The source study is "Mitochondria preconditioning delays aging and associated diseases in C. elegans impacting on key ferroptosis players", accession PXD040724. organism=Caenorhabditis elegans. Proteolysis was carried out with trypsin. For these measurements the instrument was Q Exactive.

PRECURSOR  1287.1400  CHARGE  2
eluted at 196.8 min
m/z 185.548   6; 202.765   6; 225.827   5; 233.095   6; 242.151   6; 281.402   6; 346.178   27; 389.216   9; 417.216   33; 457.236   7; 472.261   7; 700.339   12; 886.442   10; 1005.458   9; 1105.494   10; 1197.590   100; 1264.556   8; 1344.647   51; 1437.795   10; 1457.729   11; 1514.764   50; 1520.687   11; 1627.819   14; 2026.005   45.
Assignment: TMLAMPETALGLFPDVGGSYFLSR [90%]
PTMs: none; Formula: C117H181N27O34S2; Calculated monoisotopic mass: 2572.2706 Da; Precursor mass error: -2.0 ppm; Share of listed intensity explained: 77%; Bond coverage: 10 of 23; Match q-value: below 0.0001; Source protein: 3-hydroxyisobutyryl-CoA hydrolase, mitochondrial (hach-1, Q19278); Protein positions: 166-189; Taxon: Caenorhabditis elegans; Residues whose order the peaks leave open: T1-M2, P6-A9, P14-V16, G17-R24
What each peak is:
886.442: y8
1197.590: y11
1344.647: y12
1457.729: y13
1514.764: y14
1627.819: y15
2026.005: y19
233.095: b2
346.178: b3
417.216: b4
242.151: int ALG